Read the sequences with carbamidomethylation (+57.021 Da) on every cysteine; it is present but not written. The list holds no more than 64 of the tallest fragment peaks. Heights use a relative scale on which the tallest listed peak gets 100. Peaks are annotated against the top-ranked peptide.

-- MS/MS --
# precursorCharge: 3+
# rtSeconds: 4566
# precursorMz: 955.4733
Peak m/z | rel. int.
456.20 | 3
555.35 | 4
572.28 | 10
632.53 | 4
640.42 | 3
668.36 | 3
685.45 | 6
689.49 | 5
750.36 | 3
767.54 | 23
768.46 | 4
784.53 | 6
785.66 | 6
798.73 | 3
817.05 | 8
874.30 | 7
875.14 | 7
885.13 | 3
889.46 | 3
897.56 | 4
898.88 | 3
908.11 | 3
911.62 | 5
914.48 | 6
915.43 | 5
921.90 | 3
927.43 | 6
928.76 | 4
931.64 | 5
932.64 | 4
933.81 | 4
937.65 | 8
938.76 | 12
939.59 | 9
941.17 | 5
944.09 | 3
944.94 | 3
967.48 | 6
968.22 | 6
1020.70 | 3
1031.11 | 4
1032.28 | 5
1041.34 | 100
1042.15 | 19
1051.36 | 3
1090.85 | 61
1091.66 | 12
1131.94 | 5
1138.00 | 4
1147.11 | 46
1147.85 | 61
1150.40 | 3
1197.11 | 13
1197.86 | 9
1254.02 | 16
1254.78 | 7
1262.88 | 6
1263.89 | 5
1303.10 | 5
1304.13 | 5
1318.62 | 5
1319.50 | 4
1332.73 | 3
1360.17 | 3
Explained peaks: 1262.88 y12, 689.49 y13++, 817.05 y16++, 938.76 y18++, 1041.34 y20++, 1090.85 y21++, 1147.11 y22++, 1197.11 y23++, 1254.02 y24++, 572.28 b5, 685.45 b6, 784.53 b7, 931.64 b8, 456.20 b4-NH3, 555.35 b5-NH3, 668.36 b6-NH3, 767.54 y15++ or b7-NH3, 932.64 b8 M+1, 1263.89 y12 M+1
Suggested sequence: NDENVLVFGEDVGVN[Deamidated]GGVFRATEGLQK [55%]; alternatively NDENVLVFGEDVGVNGGVFRATEGLQ[Deamidated]K [30%]; alternatively anything else [15%]
The fragments leave the site open.
Protein: Pyruvate dehydrogenase E1 component subunit beta (pdhB, P21882)
Organism: Bacillus subtilis

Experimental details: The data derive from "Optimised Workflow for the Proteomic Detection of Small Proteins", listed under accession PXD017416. Taxonomy: Bacillus subtilis subsp. subtilis str. 168. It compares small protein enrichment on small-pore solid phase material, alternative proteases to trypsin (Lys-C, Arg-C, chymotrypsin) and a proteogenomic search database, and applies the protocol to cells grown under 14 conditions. Conditions of this sample: strain: 168 trp+; material: cells (intracellular proteins); extract: Lys-C digest; method: LTQ Orbitrap Elite, CID. Protein digestion was performed with trypsin. Fragmentation technique: CID. MS2 resolution: low (0.5 m/z tolerance).